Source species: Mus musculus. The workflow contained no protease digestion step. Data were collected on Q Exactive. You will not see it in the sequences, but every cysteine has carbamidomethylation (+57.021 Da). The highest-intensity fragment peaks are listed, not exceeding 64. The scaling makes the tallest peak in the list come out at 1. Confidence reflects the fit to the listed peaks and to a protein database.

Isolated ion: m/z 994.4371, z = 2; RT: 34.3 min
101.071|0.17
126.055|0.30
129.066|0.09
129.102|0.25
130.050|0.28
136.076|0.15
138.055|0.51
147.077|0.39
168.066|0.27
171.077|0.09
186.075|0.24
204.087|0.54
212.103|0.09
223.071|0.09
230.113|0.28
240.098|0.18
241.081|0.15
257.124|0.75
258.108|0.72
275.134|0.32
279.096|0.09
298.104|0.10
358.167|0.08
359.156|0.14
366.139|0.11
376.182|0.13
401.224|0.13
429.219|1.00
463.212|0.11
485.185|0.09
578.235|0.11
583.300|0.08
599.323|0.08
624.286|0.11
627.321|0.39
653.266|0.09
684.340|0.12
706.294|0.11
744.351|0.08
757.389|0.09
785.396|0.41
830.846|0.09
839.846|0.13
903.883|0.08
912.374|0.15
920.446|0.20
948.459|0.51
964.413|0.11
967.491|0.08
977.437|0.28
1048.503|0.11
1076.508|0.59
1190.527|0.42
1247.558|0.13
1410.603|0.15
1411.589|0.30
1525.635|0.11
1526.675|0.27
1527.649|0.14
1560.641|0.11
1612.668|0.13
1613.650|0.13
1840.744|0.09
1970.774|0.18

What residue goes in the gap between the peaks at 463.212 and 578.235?
The gap comes to 115.023. The residue that fits is aspartate (D), residue mass 115.027.

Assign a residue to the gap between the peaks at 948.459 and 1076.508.
The separation is 128.049, consistent with glutamine (Q) at residue mass 128.059.

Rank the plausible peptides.
RTGNPTGTYQNGYDSTQQ
Match confidence: confident

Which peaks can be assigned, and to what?
147.077: y1
275.134: y2
376.182: y3
463.212: y4
578.235: y5
912.374: y8
429.219: b4
627.321: b6
684.340: b7
785.396: b8
948.459: b9
1076.508: b10
1247.558: b12
624.286: b12 2+
1612.668: b15
129.066: y1-H2O
130.050: y1-NH3
257.124: y2-H2O
258.108: y2-NH3
358.167: y3-H2O
359.156: y3-NH3
401.224: a4
599.323: a6
757.389: a8
212.103: int NP
230.113: int TQ
279.096: int YD
101.071: imm Q
136.076: imm Y